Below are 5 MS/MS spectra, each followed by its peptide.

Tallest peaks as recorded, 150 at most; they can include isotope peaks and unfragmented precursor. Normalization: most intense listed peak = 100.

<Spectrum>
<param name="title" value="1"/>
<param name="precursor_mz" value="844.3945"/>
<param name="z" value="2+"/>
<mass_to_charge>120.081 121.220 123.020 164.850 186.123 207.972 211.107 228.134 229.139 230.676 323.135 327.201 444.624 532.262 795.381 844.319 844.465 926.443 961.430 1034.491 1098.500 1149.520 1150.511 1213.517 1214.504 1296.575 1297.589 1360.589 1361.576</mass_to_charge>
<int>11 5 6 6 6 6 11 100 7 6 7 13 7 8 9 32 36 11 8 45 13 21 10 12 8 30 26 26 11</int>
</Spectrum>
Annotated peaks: b2 at 228.134; y9-64 at 1034.491; y11 at 1360.589; y10-64 at 1149.520; b3 at 327.201; y9 at 1098.500; y10 at 1213.517; y7 at 926.443; b2-17 at 211.107; imm. F at 120.081; b2 M+1 at 229.139
Potential peptides:
1. LNVFDGDQFDIM[Oxidation]TR via the M+1 peak (90%)

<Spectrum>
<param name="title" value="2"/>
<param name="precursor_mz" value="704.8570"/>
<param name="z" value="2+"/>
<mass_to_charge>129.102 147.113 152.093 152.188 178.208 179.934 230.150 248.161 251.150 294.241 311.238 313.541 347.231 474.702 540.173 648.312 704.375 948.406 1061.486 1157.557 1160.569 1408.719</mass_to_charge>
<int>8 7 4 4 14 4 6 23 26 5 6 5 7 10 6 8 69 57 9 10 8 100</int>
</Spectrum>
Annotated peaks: b8 at 948.406; b2 at 251.150; y2 at 248.161; b8^2 at 474.702; y10 at 1157.557; b9 at 1061.486; y1-18 at 129.102; b10 at 1160.569; y1 at 147.113; y3 at 347.231; y2-18 at 230.150
Potential peptides:
1. LHDHMNAEIVTK via the M+1 peak (90%)

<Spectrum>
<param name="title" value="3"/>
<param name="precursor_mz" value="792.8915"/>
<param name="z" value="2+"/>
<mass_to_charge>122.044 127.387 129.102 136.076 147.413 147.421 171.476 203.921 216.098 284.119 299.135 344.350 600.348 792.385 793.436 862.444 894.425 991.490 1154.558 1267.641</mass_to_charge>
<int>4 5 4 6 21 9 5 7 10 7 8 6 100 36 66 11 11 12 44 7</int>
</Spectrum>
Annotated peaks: y5 at 600.348; y9 at 1154.558; y8 at 991.490; y7 at 862.444; b2 at 216.098; b3-18 at 299.135; y10 at 1267.641; imm. Y at 136.076
Potential peptides:
1. QSTLYEFDPLQSR via the M+1 peak (99%)

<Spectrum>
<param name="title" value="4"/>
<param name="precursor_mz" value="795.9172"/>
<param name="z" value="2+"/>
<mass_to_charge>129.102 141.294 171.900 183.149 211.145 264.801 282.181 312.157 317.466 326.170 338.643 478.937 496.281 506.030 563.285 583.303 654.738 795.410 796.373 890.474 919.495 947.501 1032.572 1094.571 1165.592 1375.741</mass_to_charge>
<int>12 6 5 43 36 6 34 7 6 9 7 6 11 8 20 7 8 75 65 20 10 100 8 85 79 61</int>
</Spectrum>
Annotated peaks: y8 at 947.501; y9 at 1094.571; y10 at 1165.592; y12 at 1375.741; internal PL-28 at 183.149; internal PL at 211.145; internal PLA at 282.181; y7 at 890.474; y1-18 at 129.102; b5 at 496.281; internal DPL at 326.170; b3 at 312.157; y10^2 at 583.303
Potential peptides:
1. VDPLAFGPNEQFKK via the M+1 peak (90%)

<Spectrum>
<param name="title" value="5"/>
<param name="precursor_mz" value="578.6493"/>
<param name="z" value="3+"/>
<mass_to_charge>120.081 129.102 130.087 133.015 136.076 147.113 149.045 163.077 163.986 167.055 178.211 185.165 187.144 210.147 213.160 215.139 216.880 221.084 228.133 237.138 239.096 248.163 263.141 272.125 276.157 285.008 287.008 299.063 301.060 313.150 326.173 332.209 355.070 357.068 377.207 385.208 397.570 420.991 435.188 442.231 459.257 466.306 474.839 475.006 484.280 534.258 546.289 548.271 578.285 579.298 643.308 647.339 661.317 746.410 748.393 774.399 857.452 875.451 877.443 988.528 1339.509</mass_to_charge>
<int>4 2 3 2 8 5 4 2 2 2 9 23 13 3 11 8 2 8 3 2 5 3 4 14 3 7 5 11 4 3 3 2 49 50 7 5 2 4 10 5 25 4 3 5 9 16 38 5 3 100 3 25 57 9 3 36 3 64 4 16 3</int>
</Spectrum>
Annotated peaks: y8 at 875.451; y6 at 661.317; y5 at 546.289; y7 at 774.399; y4 at 459.257; b6 at 647.339; a2 at 185.165; y9 at 988.528; internal VN[Deamidated]G at 272.125; internal IT-28 at 187.144; b2 at 213.160; internal N[Deamidated]GVY at 435.188; b7 at 746.410; b5 at 484.280; internal IT at 215.139; imm. Y at 136.076; y4-17 at 442.231; b4 at 385.208; y1 at 147.113; internal VY at 263.141; y6-18 at 643.308; internal PNT at 313.150; y2 at 248.163; y1-17 at 130.087; y1-18 at 129.102
Potential peptides:
1. IVN[Deamidated]GVYVITLDSPNTK (98%)

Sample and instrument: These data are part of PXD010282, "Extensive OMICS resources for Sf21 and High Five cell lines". The study's record names Spodoptera frugiperda and Trichoplusia ni. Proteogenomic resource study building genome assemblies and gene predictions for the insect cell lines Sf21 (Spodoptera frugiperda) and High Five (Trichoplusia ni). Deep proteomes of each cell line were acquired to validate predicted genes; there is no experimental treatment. Proteolysis was carried out with trypsin. The peak lists were processed by MaxQuant, which moves fragments of known charge to their 1+ m/z.